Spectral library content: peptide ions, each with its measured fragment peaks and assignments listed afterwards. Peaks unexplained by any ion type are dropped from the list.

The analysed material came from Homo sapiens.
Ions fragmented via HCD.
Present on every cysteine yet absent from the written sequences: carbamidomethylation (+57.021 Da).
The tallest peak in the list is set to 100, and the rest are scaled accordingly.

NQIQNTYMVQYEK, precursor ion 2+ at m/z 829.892
243.1080,100.00 b2+
1416.6838,35.55 y11+
1175.5299,35.42 y9+
356.1913,34.94 b3+
226.0808,34.45 b2-NH3+
1303.5964,31.49 y10+
567.2736,28.39 y4+
439.2148,20.23 y3+
960.4449,19.64 y7+
1061.4941,19.12 y8+
666.3392,18.43 y5+
1286.5675,17.55 y10-NH3+
797.3777,15.87 y6+
550.2492,13.01 y4-NH3+
1158.4963,6.85 y9-NH3+
129.1021,6.45 y1-H2O+
339.1643,6.17 b3-NH3+
147.1117,5.98 y1+
1285.5671,5.77 y10-H2O+
1157.5028,4.86 y9-H2O+
276.1544,4.83 y2+
993.4342,4.50 b8+
130.0857,2.12 y1-NH3+
136.0750,2.12 imm Y
Confidence: 99%